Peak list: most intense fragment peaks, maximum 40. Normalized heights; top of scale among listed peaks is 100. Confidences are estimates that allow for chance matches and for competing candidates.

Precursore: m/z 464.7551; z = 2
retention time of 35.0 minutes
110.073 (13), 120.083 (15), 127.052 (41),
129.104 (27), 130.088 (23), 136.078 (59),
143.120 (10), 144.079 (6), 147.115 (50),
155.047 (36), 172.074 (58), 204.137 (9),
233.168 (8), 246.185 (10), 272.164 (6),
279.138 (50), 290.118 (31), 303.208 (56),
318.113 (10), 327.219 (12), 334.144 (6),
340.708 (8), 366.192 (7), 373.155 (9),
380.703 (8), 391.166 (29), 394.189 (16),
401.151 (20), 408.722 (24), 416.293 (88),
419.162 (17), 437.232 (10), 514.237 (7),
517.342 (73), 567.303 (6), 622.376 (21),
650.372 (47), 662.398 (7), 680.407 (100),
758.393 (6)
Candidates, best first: none found

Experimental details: Experimental condition: material: bacterial cells; medium: meat simulation medium; time: exponential growth phase. Protease: trypsin. Instrument used: Q Exactive HF-X. Fragmentation used: HCD.